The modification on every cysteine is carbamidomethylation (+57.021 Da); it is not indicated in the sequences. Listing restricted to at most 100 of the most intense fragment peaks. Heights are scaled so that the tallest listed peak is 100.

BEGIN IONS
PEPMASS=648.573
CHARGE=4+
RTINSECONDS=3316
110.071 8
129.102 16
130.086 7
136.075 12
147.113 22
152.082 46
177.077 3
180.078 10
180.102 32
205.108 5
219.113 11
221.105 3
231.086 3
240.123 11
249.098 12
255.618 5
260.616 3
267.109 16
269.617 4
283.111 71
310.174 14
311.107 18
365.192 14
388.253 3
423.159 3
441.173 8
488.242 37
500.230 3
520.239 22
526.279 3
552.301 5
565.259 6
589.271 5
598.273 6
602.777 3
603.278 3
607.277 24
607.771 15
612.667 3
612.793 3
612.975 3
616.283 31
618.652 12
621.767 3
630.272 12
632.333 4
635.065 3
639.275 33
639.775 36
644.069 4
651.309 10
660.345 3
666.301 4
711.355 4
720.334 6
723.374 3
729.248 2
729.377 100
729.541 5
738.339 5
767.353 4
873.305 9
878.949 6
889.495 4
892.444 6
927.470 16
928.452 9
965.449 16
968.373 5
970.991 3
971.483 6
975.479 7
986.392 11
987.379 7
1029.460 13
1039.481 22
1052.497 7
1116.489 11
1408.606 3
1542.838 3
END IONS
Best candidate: (+42.01)-HSSSPLSPGGPTHLTKPTTTSSSER
Probability correct: 0.75
Competing matches: -
Annotated peaks:
- y5, 565.26
- y6, 666.30
- y7, 767.35
- y9, 965.45
- y10^3+, 365.19
- y17^2+, 878.95
- y18^2+, 927.47
- y18^3+, 618.65
- y19^2+, 970.99
- b1, 180.08
- b2, 267.11
- b4, 441.17
- b5^2+, 269.62
- b6, 651.31
- b7, 738.34
- b2-H2O, 249.10
- b4-H2O, 423.16
- b5-H2O^2+, 260.62
- b7-H2O, 720.33
- a1, 152.08
- precursor-H2O^4+, 644.07
- imm(H), 110.07

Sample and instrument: For digestion, trypsin was used. Fragmentation used: HCD.